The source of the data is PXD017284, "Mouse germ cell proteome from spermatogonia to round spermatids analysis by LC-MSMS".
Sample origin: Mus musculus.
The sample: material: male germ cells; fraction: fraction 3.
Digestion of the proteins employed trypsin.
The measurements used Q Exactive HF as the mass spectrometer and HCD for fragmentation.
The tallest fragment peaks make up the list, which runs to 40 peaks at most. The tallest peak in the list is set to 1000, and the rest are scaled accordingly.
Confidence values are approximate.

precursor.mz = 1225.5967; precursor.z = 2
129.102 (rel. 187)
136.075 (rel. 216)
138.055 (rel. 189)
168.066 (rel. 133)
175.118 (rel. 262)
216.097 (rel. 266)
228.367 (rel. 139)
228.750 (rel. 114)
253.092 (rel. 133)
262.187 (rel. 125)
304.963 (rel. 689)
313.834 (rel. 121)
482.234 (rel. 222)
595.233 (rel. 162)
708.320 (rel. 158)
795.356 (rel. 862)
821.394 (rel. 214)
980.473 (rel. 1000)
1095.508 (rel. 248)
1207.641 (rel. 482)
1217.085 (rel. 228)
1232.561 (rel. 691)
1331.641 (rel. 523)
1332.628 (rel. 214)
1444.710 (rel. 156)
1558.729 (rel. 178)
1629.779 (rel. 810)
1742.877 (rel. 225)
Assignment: NTTYDLIANIVHDGKPSEGSYR [almost certain, 99%]
PTMs: none
Chemical formula: C106H164N30O37
Mass error: -3.5 ppm
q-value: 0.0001
Protein: Ubiquitin carboxyl-terminal hydrolase 39 (Usp39, Q3TIX9)
Residues whose order the peaks leave open: N1-T2, T3-D5, A8-N9, G14-K15, P16-E18, G19-Y21
Fragment ions:
136.075  immonium Y
175.118  y1
216.097  b2
253.092  internal-HD
482.234  y4
595.233  b5
708.320  b6
795.356  y7
821.394  b7
980.473  y9
1095.508  y10
1217.085  p-NH3^2+
1232.561  y11
1331.641  y12
1444.710  y13
1629.779  y15
1742.877  y16